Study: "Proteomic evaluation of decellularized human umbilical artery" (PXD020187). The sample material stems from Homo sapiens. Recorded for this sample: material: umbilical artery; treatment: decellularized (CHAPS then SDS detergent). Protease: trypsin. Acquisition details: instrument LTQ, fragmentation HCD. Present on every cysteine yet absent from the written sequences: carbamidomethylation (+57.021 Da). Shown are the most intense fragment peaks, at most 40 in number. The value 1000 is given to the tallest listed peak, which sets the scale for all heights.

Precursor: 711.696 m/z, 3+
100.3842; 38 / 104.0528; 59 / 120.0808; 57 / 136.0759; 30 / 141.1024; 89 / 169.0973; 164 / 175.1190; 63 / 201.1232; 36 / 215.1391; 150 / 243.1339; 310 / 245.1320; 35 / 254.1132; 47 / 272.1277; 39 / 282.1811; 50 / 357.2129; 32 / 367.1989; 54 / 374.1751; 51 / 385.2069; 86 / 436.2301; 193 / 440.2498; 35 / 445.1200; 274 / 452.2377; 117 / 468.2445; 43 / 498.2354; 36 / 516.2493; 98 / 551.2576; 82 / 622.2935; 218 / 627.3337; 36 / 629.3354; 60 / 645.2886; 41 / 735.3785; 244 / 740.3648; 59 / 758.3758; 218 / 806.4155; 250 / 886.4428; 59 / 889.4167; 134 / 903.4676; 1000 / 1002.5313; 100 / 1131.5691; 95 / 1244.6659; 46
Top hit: LEMPSSLMLEVPALADFNR
Estimated confidence: near certain
Alternative assignments: none
Modified residues: none
Chemical formula: C94H153N23O29S2
Calculated monoisotopic mass: 2132.0646 Da
Intensity explained: 85%
From protein: Dystrophin (DMD, P11532)
Protein positions: 2459-2477
Organism: Homo sapiens
Observed mass: 2132.066 Da
Residues the ladder does not order: L1-E2, P4-S6, L9-V11, F17-N18
Peak annotations:
100.3842; 38 [?] / 104.0528; 59 [imm M] / 120.0808; 57 [imm F] / 136.0759; 30 [?] / 141.1024; 89 [internal-PA-CO] / 169.0973; 164 [internal-PA] / 175.1190; 63 [y1] / 201.1232; 36 [internal-SL] / 215.1391; 150 [a2] / 243.1339; 310 [b2] / 245.1320; 35 [internal-LM] / 254.1132; 47 [internal-PSS-H2O] / 272.1277; 39 [internal-PSS] / 282.1811; 50 [internal-PAL] / 357.2129; 32 [?] / 367.1989; 54 [?] / 374.1751; 51 [b3] / 385.2069; 86 [internal-PSSL] / 436.2301; 193 [y3] / 440.2498; 35 [?] / 445.1200; 274 [?] / 452.2377; 117 [y8²⁺] / 468.2445; 43 [internal-PALAD] / 498.2354; 36 [?] / 516.2493; 98 [internal-PSSLM] / 551.2576; 82 [y4] / 622.2935; 218 [y5] / 627.3337; 36 [?] / 629.3354; 60 [internal-PSSLML] / 645.2886; 41 [b6] / 735.3785; 244 [y6] / 740.3648; 59 [b7-H2O] / 758.3758; 218 [b7] / 806.4155; 250 [y7] / 886.4428; 59 [y8-NH3] / 889.4167; 134 [b8] / 903.4676; 1000 [y8] / 1002.5313; 100 [?] / 1131.5691; 95 [?] / 1244.6659; 46 [y11]